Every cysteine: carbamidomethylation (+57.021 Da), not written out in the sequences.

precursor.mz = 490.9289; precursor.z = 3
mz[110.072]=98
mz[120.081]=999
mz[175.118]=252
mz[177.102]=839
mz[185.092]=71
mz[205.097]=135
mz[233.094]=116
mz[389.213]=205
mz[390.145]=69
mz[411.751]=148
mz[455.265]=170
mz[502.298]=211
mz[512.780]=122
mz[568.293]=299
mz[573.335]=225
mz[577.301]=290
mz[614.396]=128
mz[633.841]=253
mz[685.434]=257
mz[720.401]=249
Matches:
* GFIEDSHANVLLR (confidence 0.75)
* GFLEDSHANVLLR (confidence 0.25)
Observed mass: 1469.765 Da
Fragment assignments, assuming the first:
y1 +R 175.118
y5 614.396
y6 +A 685.434
y7²⁺ +H 411.751
y8²⁺ +S 455.265
y9²⁺ +D 512.780
y10²⁺ +E 577.301
y11²⁺ +I 633.841
b2 +GF 205.097
y10-H2O²⁺ 568.293
a2 177.102
imm H 110.072
imm F 120.081

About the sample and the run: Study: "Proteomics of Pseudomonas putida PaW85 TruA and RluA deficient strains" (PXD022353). The sample was obtained from Pseudomonas putida KT2440. Sample conditions: strain: PaW85 (KT2440 isogenic); material: whole cells; genotype: truA deletion; medium: M9 glucose + casamino acids; time: mid-log phase. The enzyme used for digestion was trypsin. Data acquired on LTQ Orbitrap XL.